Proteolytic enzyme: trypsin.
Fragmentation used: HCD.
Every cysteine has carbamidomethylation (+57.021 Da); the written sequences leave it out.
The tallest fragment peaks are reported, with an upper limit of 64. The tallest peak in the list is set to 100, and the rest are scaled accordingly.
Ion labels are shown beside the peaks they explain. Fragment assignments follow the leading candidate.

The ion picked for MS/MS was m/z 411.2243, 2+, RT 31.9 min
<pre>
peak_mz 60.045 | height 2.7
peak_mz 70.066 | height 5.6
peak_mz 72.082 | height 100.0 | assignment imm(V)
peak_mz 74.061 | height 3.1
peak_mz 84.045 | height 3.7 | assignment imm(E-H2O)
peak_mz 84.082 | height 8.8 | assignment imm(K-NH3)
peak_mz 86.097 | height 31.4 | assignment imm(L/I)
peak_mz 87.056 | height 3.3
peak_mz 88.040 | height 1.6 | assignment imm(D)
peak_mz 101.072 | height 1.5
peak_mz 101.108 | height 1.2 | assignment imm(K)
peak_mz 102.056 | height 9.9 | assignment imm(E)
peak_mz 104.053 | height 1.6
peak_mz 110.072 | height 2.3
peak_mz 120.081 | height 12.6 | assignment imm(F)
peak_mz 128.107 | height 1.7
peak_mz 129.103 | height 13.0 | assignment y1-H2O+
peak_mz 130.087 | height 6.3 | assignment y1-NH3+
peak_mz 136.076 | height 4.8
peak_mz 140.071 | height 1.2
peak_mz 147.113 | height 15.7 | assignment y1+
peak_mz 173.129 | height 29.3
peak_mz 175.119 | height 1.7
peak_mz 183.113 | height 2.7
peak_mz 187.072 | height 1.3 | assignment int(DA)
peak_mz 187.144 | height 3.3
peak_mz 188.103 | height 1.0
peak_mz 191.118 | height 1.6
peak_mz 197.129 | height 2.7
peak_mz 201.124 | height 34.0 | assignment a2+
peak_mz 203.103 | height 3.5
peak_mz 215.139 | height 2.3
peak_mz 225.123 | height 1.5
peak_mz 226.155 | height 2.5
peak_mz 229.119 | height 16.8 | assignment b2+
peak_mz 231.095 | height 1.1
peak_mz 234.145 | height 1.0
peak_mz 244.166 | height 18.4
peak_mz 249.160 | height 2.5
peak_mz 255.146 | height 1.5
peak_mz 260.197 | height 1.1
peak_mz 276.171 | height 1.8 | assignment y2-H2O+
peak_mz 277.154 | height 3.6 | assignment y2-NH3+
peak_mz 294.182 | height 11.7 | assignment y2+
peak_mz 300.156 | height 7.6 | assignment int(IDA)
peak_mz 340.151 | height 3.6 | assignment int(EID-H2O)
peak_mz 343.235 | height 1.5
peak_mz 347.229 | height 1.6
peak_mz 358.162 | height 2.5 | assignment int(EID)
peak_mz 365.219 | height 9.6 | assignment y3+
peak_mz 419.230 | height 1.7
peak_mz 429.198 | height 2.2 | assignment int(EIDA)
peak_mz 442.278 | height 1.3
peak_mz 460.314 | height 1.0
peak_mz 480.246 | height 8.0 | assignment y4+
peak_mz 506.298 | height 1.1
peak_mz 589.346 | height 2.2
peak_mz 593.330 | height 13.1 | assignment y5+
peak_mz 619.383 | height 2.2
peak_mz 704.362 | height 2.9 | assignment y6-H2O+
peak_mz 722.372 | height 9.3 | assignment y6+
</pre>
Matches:
* VEIDAFK (prob. 99%)
Chemical formula: C38H60N8O12 | Calculated monoisotopic mass: 820.4331 Da | Error: +1.2 ppm | Intensity explained: 74% | Cleavages seen: 6 of 6 | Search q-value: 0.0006 | Measured neutral mass: 820.434 Da